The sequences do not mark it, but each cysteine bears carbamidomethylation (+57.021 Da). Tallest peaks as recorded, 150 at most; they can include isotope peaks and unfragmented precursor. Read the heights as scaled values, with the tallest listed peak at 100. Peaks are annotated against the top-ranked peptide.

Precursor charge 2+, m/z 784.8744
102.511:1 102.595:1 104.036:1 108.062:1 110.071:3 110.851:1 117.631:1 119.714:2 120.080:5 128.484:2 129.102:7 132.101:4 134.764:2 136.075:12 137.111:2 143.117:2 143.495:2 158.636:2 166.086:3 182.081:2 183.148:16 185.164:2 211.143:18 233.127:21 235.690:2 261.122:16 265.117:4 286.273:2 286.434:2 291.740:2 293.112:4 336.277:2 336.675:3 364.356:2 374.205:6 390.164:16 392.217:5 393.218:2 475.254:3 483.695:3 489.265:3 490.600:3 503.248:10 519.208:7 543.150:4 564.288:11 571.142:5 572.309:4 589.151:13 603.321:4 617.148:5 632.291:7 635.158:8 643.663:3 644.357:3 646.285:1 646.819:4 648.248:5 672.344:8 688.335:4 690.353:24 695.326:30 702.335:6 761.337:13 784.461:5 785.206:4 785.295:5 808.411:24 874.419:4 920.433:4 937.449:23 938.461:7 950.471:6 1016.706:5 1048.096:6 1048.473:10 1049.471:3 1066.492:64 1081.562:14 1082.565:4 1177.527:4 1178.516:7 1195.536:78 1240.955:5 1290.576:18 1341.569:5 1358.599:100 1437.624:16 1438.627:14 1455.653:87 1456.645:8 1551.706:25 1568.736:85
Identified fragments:
* 166.086 = y1 +F
* 564.288 = y4 +RNQ
* 695.326 = y5 +M
* 808.411 = y6 +I
* 937.449 = y7 +E
* 1066.492 = y8 +E
* 1195.536 = y9 +E
* 1358.599 = y10 +Y
* 1455.653 = y11 +P
* 211.143 = b2 +LP
* 374.205 = b3 +Y
* 503.248 = b4 +E
* 632.291 = b5 +E
* 761.337 = b6 +E
* 874.419 = b7 +I
* 702.335 = b11++
* 920.433 = y7-NH3
* 1048.473 = y8-H2O
* 1177.527 = y9-H2O
* 1178.516 = y9-NH3
* 1341.569 = y10-NH3
* 183.148 = a2
* 475.254 = a4
* 1568.736 = parent
* 233.127 = internal PY-CO
* 261.122 = internal PY
* 265.117 = internal YE-CO
* 293.112 = internal YE
* 390.164 = internal PYE
* 519.208 = internal PYEE
* 648.248 = internal PYEEE
* 120.080 = imm. F
* 136.075 = imm. Y
* 1049.471 = y8-H2O 13C
* 1456.645 = y11 13C
Call: LPYEEEIMRNQF
Estimated probability: 99%
Modifications: none; Molecular formula: C70H105N17O22S; Matched intensity: 71%; Bonds covered: 9 of 11

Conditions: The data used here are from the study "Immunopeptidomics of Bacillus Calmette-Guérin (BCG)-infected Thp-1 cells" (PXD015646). Experimental condition: organism: Homo sapiens infected with Mycobacterium bovis BCG; strain: THP-1; material: macrophage-like cells (PMA-differentiated); treatment: infection with BCG-GFP; extract: HLA class I-bound peptides (W6/32 immunoprecipitation); fraction: pooled odd HPLC fractions. No enzymatic digestion preceded the measurement of these peptides. These spectra were measured on Orbitrap Fusion Lumos.